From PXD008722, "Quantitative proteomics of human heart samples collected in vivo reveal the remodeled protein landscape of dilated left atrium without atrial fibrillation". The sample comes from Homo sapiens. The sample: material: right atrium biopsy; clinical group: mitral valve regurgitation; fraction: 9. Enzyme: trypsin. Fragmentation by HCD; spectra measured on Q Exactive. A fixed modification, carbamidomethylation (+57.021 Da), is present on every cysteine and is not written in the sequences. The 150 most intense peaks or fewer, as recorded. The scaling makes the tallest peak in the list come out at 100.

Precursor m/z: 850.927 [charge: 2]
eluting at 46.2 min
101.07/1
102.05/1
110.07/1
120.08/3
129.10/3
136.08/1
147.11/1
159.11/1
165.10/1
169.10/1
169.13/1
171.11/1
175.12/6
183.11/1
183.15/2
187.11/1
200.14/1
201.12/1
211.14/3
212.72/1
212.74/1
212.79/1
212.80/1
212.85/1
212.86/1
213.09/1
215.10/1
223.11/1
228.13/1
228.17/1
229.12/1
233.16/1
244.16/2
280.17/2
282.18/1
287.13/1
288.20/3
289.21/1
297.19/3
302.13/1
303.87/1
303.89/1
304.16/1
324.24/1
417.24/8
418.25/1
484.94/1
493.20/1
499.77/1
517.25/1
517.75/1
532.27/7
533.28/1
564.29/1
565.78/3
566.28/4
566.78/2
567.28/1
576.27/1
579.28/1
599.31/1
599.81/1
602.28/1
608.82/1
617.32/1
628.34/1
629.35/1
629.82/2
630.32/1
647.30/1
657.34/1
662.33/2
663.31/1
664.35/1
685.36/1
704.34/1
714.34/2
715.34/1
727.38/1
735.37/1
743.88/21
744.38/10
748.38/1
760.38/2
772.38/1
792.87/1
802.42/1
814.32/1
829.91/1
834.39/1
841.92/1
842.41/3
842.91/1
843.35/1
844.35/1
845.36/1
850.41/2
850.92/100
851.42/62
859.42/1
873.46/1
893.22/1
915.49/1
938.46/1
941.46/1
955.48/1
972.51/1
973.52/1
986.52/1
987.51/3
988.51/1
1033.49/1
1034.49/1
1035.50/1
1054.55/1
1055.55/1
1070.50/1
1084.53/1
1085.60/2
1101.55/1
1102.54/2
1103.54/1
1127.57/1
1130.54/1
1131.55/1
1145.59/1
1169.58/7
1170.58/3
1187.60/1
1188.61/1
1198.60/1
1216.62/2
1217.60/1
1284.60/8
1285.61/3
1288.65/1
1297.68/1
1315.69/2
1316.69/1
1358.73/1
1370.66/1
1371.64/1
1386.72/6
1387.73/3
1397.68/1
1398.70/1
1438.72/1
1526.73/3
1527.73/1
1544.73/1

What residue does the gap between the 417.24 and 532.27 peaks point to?
Observed difference: 115.03. Matching residue: aspartate (D). Residue mass: 115.03.

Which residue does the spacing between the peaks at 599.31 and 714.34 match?
It works out to 115.03, which fits aspartate (D) (residue mass 115.03).

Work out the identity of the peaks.
175.12 y1 +R, 304.16 y2 +Q[Deamidated], 417.24 y3 +L, 532.27 y4 +D, 647.30 y5 +D, 760.38 y6 +L, 873.46 y7 +L, 987.51 y8 +N, 1102.54 y9 +D, 629.82 y10^2+ +R, 743.88 y12^2+ +VE, 215.10 b2 +VD, 599.31 b5 +VER, 714.34 b6 +D, 941.46 b8 +NL, 1054.55 b9 +L, 1169.58 b10 +D, 1284.60 b11 +D, 1397.68 b12 +L, 1526.73 b13 +Q[Deamidated], 287.13 y2-NH3, 1084.53 y9-H2O, 1370.66 y11-NH3, 735.37 y12-NH3^2+, 792.87 y13-NH3^2+, 187.11 a2, 841.92 p-H2O^2+, 842.41 p-NH3^2+, 850.92 p^2+, 200.14 NL-CO internal, 201.12 VE-CO internal, 228.13 NL internal, 229.12 VE internal, 102.05 immonium E, 418.25 y3 iso1, 533.28 y4 iso1, 630.32 y10^2+ iso1, 715.34 b6 iso1, 744.38 y12^2+ iso1, 842.91 p-NH3^2+ iso1, 851.42 p^2+ iso1, 988.51 y8 iso1, 1055.55 b9 iso1, 1103.54 y9 iso1, 1170.58 b10 iso1, 1285.61 b11 iso1, 1527.73 b13 iso1

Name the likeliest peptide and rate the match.
VDVERDNLLDDLQ[Deamidated]R
ID confidence: 99%